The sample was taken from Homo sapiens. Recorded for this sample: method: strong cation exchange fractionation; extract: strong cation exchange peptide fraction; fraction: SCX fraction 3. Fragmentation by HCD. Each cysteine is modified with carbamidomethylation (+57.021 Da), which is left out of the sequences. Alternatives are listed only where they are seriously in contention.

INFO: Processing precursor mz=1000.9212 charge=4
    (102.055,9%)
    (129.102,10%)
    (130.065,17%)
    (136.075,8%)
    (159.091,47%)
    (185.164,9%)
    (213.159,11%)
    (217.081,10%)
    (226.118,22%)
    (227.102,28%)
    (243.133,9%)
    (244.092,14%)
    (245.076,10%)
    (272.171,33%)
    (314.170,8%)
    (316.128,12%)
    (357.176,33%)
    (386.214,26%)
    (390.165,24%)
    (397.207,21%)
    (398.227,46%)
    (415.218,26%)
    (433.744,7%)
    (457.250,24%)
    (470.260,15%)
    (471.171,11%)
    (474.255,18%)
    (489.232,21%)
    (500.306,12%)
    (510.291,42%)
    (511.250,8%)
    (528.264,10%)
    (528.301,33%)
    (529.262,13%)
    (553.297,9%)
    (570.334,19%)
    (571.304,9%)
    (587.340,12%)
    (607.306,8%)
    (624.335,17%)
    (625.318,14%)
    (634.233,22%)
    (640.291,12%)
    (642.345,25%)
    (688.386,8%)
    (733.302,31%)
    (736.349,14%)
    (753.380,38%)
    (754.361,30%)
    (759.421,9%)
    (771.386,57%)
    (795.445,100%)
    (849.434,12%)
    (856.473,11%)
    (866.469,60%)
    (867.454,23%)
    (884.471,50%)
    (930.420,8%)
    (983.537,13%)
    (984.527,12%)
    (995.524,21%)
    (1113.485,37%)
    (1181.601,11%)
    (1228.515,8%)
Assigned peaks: {"102.06": "imm E", "136.08": "imm Y", "159.09": "imm W", "217.08": "a2", "245.08": "b2", "272.17": "y2", "386.21": "y3", "390.17": "int. PEY", "398.23": "y7^2", "433.74": "y8^2", "457.25": "y4", "471.17": "b4", "489.23": "int. PEYV", "570.33": "y5", "634.23": "b5", "733.30": "b6", "795.45": "y7", "995.52": "y9", "1181.60": "y10"}
Possible peptides:
1. DEPEYVPDPDAEKPEDWDEDM(+15.99)DGEWEAPQIANPR: highly likely
Modifications: oxidation on M21
Chemical formula: C172H242N42O67S
Calculated mass: 3999.6541 Da
Precursor mass error: +0.4 ppm
Share of listed intensity explained: 36%
Backbone bonds with an ion: 12 of 33
Neutral mass: 3999.656 Da
Order not fixed by the main ion series: D1-E2, P3-E4, P7-E24, P28-Q29, P33-R34